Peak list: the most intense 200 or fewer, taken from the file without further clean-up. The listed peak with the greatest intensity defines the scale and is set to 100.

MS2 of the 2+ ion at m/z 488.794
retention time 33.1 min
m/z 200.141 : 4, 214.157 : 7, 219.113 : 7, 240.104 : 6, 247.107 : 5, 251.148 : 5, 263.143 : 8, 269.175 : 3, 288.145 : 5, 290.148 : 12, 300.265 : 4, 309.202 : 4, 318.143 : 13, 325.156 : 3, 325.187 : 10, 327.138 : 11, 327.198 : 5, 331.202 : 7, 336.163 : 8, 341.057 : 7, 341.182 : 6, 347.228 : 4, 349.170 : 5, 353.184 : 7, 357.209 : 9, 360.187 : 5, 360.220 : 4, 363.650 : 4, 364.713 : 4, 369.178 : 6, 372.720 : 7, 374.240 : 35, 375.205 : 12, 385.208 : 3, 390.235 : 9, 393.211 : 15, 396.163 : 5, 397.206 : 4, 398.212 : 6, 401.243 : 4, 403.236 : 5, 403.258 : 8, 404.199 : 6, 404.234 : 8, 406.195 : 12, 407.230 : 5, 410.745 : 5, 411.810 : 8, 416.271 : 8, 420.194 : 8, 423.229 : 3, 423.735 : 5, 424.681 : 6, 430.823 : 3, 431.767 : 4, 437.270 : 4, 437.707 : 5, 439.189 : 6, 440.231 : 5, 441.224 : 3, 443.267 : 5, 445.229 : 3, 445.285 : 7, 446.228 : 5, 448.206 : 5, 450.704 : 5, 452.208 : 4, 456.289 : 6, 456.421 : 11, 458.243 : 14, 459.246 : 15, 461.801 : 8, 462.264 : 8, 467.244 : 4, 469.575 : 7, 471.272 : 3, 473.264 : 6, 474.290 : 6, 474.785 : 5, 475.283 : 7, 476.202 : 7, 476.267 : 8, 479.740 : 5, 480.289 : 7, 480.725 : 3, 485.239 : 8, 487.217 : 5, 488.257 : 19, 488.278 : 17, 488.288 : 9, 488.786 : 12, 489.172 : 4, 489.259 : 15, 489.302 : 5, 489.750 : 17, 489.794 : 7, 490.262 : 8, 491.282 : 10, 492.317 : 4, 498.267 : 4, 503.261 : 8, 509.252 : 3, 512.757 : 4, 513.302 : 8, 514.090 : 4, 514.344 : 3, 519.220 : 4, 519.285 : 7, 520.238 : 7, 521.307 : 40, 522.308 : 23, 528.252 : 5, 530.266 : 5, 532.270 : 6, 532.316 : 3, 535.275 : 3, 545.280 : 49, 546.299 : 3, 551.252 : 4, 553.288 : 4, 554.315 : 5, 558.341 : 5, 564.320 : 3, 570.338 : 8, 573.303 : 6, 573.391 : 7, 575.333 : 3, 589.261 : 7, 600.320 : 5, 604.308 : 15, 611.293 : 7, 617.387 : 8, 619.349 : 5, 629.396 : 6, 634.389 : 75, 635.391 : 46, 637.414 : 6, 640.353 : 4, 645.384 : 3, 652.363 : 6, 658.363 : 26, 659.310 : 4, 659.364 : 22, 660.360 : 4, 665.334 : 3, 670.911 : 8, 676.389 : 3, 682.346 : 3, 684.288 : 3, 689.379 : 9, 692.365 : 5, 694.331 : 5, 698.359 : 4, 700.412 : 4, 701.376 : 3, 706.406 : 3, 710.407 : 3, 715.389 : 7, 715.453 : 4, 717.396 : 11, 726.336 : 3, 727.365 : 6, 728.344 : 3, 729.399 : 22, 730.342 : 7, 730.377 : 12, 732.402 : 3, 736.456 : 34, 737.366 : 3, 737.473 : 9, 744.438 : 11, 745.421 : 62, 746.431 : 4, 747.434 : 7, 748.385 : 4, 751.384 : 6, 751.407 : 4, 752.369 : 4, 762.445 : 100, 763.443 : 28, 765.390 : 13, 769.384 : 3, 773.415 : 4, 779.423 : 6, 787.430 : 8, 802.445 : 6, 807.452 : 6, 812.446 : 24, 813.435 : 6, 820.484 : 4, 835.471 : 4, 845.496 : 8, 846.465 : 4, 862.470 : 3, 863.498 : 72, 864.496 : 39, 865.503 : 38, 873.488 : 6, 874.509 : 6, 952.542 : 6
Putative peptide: ITQLFNIK, probability 0.99
Modifications: none
Chemical formula: C46H77N11O12
Monoisotopic mass: 975.5753 Da
Intensity explained: 36%
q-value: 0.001
Peak labels: b3-H2O at 325.187; y3-NH3 at 357.209; y3 at 374.240; internal LFN at 375.205; y7-NH3 2+ at 423.735; b4 at 456.289; prec-NH3 2+ at 480.289; internal LFNI at 488.288; internal TQLF at 490.262; internal QLFN at 503.261; y4 at 521.307; y4 iso1 at 522.308; y5 at 634.389; y5 iso1 at 635.391; b6 at 717.396; y6-NH3 at 745.421; y6-NH3 iso1 at 746.431; y6 at 762.445; y6 iso1 at 763.443; b7-NH3 at 813.435; y7-H2O at 845.496; y7-NH3 at 846.465; y7 at 863.498; y7 iso1 at 864.496; y7 iso2 at 865.503

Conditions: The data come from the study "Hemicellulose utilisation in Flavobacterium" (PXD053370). Species: Flavobacterium sp. F52. Whole-cell proteomics of Flavobacterium strains grown on xyloglucan versus glucose as sole carbon source to identify the machinery for xyloglucan utilisation. Triplicate cultures were compared by label-free quantification, revealing an induced polysaccharide utilisation locus (XyGUL). The sample: material: whole cells; medium: minimal A medium with glucose. Digestion enzyme: trypsin. Instrument for these spectra: Orbitrap Fusion.